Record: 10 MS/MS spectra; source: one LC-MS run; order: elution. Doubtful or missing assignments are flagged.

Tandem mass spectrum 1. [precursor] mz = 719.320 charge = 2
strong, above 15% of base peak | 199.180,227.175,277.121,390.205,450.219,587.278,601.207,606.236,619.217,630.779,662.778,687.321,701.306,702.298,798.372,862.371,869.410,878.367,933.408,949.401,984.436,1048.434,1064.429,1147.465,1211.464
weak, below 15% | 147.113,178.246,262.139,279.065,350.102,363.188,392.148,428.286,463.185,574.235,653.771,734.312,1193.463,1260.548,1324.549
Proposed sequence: ILM(+31.99)DAGAM(+15.99)HSTDK (prob. 0.90)
Modified residues: dioxidation on M3 and oxidation on M8; Molecular formula: C57H96N16O23S2; Observed mass: 1436.625 Da; Order not fixed by the main ion series: G6-A7
Fragment annotation: a2 at 199.180 | y11 at 1211.464 | y11-CH4SO at 1147.465 | y12++ at 662.778 | b2 at 227.175 | y11++ at 606.236 | y8 at 862.371 | y10 at 1048.434 | precursor-CH4SO++ at 687.321 | y9 at 933.408 | b3 at 390.205 | y8-CH4SO at 798.372 | y12-CH4SO++ at 630.779 | internal-LM(+31.99) at 277.121 | y10-CH4SO at 984.436 | y9-CH4SO at 869.410 | y4 at 450.219 | y5 at 587.278 | internal-LM(+31.99)D at 392.148 | y11-CH4SO++ at 574.235 | y3 at 363.188 | internal-M(+31.99)D at 279.065 | y12-CH4SO at 1260.548 | y1 at 147.113 | internal-LM(+31.99)DA at 463.185 | y12 at 1324.549 | internal-M(+31.99)DA at 350.102 | y12-H2O++ at 653.771 | y2 at 262.139 | y11-H2O at 1193.463 | y6 at 734.312

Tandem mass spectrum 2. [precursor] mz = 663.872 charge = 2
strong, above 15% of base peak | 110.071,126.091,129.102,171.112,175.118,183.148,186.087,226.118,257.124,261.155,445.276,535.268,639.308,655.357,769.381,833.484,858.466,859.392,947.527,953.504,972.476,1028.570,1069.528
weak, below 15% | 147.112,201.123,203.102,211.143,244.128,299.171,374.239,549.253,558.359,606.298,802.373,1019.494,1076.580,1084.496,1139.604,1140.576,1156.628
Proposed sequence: (+42.01)-KQGLANDIALNK (prob. 0.90)
Modified residues: acetylation on the N-terminus; Molecular formula: C57H99N17O19; Observed mass: 1325.729 Da; Order not fixed by the main ion series: G3-L4, A5-D7
Fragment annotation: y1-H2O at 129.102 | y10 at 1028.570 | precursor-NH3++ at 655.357 | y2 at 261.155 | b1 at 171.112 | b9 at 953.504 | y8 at 858.466 | y4 at 445.276 | b7 at 769.381 | y1 at 147.112 | y3 at 374.239 | y2-NH3 at 244.128 | b2 at 299.171 | y11-NH3 at 1139.604 | y5 at 558.359 | y11 at 1156.628

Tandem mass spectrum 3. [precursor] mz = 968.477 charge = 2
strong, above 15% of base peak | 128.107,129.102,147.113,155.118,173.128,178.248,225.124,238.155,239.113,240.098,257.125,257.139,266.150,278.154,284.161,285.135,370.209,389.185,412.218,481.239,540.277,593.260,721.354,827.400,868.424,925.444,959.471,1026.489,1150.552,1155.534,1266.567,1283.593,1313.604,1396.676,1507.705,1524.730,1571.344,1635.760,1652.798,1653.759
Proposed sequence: (+42.01)-LQQQLQETGFKGEEMK (prob. 0.85)
Modified residues: acetylation on the N-terminus; Molecular formula: C83H134N22O29S; Observed mass: 1934.939 Da; Order not fixed by the main ion series: L1-Q2, G12-E14
Fragment annotation: b2-H2O at 266.150 | y12 at 1396.676 | y8 at 925.444 | b2 at 284.161 | y10 at 1155.534 | y5 at 593.260 | a1 at 128.107 | precursor-H2O++ at 959.471 | y11-NH3 at 1266.567 | y9 at 1026.489 | internal-QQ at 257.125 | y11 at 1283.593 | b4 at 540.277 | y14-NH3 at 1635.760 | b3 at 412.218 | y6 at 721.354 | y2 at 278.154 | y1-H2O at 129.102 | y14 at 1652.798 | y13 at 1524.730 | y13-NH3 at 1507.705 | internal-QQL at 370.209 | y7 at 868.424 | y1 at 147.113 | y3-H2O at 389.185

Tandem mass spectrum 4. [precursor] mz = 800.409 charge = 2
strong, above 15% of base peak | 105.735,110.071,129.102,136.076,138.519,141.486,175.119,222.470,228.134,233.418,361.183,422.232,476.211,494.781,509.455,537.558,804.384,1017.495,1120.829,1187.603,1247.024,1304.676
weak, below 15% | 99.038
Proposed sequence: INANGLNVSGLAN(+0.98)GER (prob. 0.90)
Modified residues: deamidation on N13; Molecular formula: C65H110N22O25; Observed mass: 1598.803 Da; Order not fixed by the main ion series: I1-N2, A3-N4, G5-L6, N7-V8, S9-A12, G14-E15
Fragment annotation: y8 at 804.384 | y10 at 1017.495 | y4 at 476.211 | y1 at 175.119 | y3 at 361.183 | b2 at 228.134 | y12 at 1187.603

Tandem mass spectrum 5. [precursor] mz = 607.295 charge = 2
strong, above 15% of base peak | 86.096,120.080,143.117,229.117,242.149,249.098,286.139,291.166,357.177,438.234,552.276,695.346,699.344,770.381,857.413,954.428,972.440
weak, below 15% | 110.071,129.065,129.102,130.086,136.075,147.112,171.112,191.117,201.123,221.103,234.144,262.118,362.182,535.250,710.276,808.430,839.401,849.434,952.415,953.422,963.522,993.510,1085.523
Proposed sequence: AGLDSAFNFGSK (prob. 0.75)
Observed mass: 1212.575 Da
Fragment annotation: y9 at 972.440 | y8 at 857.413 | y6 at 699.344 | imm. L/I at 86.096 | y7 at 770.381 | y5 at 552.276 | y4 at 438.234 | y3 at 291.166 | b3 at 242.149 | y9-H2O at 954.428 | internal-GL-CO at 143.117 | b4 at 357.177 | internal-LD at 229.117 | imm. F at 120.080 | internal-GLD at 286.139 | y1 at 147.112 | internal-GL at 171.112 | y1-H2O at 129.102 | b2 at 129.065 | internal-LD-CO at 201.123 | internal-FN at 262.118 | y2 at 234.144 | y5-NH3 at 535.250 | y10 at 1085.523 | y8-H2O at 839.401 | y1-NH3 at 130.086

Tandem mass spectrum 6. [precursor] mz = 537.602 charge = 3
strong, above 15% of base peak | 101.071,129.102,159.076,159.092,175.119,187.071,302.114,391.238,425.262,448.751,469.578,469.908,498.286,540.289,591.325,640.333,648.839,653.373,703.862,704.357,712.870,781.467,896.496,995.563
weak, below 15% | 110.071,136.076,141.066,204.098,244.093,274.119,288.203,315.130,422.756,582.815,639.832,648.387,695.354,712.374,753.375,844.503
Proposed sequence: DAQN(+0.98)WVDKIDHLR (prob. 0.99)
Modified residues: deamidation on N4; Molecular formula: C70H107N21O23; Observed mass: 1609.784 Da; Order not fixed by the main ion series: D1-A2
Fragment annotation: a2 at 159.076 | y10++ at 648.839 | y7 at 896.496 | y9++ at 591.325 | y11-NH3++ at 704.357 | y4 at 540.289 | y3 at 425.262 | b2 at 187.071 | y5 at 653.373 | y8++ at 498.286 | y7++ at 448.751 | y11++ at 712.870 | y11-H2O++ at 703.862 | y1 at 175.119 | y6++ at 391.238 | imm. W at 159.092 | imm. Q at 101.071 | y6 at 781.467 | internal-N(+0.98)W at 302.114 | y8 at 995.563 | y10-H2O++ M+1 at 640.333 | internal-QN(+0.98) at 244.093 | y9-NH3++ at 582.815 | y10-H2O++ at 639.832 | y2 at 288.203 | internal-N(+0.98)W-CO at 274.119 | imm. H at 110.071 | b3 at 315.130

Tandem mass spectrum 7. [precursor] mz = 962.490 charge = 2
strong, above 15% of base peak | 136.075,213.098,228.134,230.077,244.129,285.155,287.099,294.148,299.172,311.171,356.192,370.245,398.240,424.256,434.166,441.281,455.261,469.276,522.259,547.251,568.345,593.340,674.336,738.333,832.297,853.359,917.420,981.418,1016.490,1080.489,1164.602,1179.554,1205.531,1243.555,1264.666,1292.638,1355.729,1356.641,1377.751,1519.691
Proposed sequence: LAGGVAVLYVGAN(+0.98)SEVEM(+15.99)K (prob. 0.99)
Modified residues: deamidation on N13 and oxidation on M18; Molecular formula: C84H138N20O29S; Observed mass: 1922.965 Da; Order not fixed by the main ion series: L1-G4, G11-A12, S14-E15, V16-E17, M18-K19
Fragment annotation: internal-AGGV at 285.155 | b6 at 469.276 | y9 at 981.418 | a5 at 370.245 | y12-CH4SO at 1292.638 | y6 at 738.333 | y9-CH4SO at 917.420 | y10 at 1080.489 | y6-CH4SO at 674.336 | b7 at 568.345 | y11-CH4SO at 1179.554 | a6 at 441.281 | b4 at 299.172 | y2 at 294.148 | y12 at 1356.641 | y11 at 1243.555 | y7 at 853.359 | imm. Y at 136.075 | y10-CH4SO at 1016.490 | b5 at 398.240 | internal-GVA at 228.134 | y4 at 522.259

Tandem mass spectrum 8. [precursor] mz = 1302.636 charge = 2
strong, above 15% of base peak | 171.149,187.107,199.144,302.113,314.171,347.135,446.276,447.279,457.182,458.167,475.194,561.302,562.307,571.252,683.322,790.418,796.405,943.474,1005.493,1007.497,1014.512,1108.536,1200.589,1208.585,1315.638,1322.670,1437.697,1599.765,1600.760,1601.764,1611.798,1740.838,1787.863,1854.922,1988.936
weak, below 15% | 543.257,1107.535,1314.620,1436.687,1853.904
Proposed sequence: QW(+31.99)QIYIEPSINWAFLGQHEGR (prob. 0.90)
Modified residues: dioxidation on W2; Molecular formula: C120H170N32O34; Observed mass: 2603.257 Da; Order not fixed by the main ion series: Q1-W2, I4-I6, P8-N11, G16-R21
Fragment annotation: y14 at 1611.798 | b3 at 475.194 | y15 at 1740.838 | b3-NH3 at 458.167 | b2 at 347.135 | y9 at 1014.512 | b4-NH3 at 571.252 | y6 at 683.322 | y8 at 943.474 | y10 at 1200.589 | y7 at 796.405 | b3-H2O at 457.182

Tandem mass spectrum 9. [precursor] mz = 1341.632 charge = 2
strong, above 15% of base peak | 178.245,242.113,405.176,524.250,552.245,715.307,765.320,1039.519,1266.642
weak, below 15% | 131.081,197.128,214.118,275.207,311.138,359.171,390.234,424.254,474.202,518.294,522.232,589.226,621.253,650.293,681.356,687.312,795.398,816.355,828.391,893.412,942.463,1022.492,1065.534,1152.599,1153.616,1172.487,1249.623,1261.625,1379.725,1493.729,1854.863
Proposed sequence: (+26.02)-SQYFYIDNDMINIPFNYQDKK (prob. 0.90)
Modified residues: an acetaldehyde adduct on the N-terminus; Observed mass: 2681.249 Da; Order not fixed by the main ion series: S1-Q2, D7-D9
Fragment annotation: y8 at 1039.519 | b3 at 405.176 | b2 at 242.113 | b4 at 552.245 | b5 at 715.307 | y10 at 1266.642 | internal-PFNYQD at 765.320 | a4 at 524.250 | y8-NH3 at 1022.492 | internal-MIN at 359.171 | y15 at 1854.863 | a5 at 687.312 | y9 at 1152.599 | y5 at 681.356 | y6 at 795.398 | internal-YF at 311.138 | internal-YFY at 474.202 | b9 at 1172.487 | y4 at 518.294 | b6 at 828.391 | y11 at 1379.725 | y2 at 275.207 | internal-PFNY at 522.232 | a2 at 214.118 | y7 at 942.463 | internal-PFNYQ at 650.293 | y10-NH3 at 1249.623 | y12-NH3 at 1493.729 | y3 at 390.234

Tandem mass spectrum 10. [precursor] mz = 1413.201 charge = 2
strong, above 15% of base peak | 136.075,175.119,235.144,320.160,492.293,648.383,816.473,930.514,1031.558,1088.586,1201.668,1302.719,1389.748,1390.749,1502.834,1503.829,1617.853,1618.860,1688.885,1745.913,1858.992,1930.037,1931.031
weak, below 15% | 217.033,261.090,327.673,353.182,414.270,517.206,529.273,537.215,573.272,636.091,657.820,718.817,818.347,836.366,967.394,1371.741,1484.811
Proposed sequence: not identified
Observed mass: 2824.387 Da

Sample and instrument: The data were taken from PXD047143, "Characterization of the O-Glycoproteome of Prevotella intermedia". Sample species: Prevotella intermedia ATCC 25611 = DSM 20706. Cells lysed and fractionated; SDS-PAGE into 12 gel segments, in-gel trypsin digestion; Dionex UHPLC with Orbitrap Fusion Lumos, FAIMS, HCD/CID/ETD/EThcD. The sample: strain: ATCC 25611. The proteins were cleaved with trypsin. Spectrometer: Orbitrap Fusion Lumos.